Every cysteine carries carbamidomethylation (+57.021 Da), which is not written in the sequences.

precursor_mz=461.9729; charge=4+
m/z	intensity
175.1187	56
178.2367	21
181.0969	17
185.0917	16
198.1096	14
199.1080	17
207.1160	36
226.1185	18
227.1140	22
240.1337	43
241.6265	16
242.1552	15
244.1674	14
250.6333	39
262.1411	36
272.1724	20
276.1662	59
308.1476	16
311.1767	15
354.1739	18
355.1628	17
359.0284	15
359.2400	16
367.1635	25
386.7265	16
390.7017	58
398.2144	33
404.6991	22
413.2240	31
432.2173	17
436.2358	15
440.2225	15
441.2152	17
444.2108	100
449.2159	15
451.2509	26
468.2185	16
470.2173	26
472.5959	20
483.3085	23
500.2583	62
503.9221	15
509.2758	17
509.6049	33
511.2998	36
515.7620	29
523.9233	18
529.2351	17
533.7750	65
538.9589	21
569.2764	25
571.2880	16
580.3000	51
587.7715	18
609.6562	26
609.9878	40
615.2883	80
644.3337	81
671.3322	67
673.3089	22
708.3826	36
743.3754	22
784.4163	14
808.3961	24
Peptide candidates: {"SRPGLCHMYKDSHTR": "near certain"}
Molecular formula: C76H121N27O23S2
Calculated monoisotopic mass: 1843.8570 Da
Precursor error: +3.0 ppm
Bonds covered: 11 of 14
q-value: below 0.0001
From protein: Isoform 4 of Myelin basic protein (Mbp, P04370-4)
Taxon: Mus musculus
Order taken from the database: S1-G4
Assignments: y1 175.1187; y3-H2O(2+) 198.1096; y3(2+) 207.1160; b2-NH3 227.1140; y4-H2O(2+) 241.6265; y4(2+) 250.6333; y2 276.1662; y5(2+) 308.1476; b4 398.2144; b7(2+) 404.6991; y3 413.2240; b11(3+) 449.2159; KDSH internal 468.2185; b8(2+) 470.2173; y4 500.2583; b5 511.2998; y9(2+) 587.7715; y5 615.2883; b6 671.3322; b11(2+) 673.3089; y6 743.3754; b7 808.3961

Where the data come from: The sample was obtained from Mus musculus. Conditions of this sample: strain: C57; material: sensorimotor cortex homogenate; treatment: alpha-synuclein preformed fibrils; time: 3 months post-injection; extract: phosphopeptide enrichment (PolyMAC). Peptides were produced with trypsin as the protease. Recorded with HCD fragmentation (instrument: Orbitrap Fusion Lumos).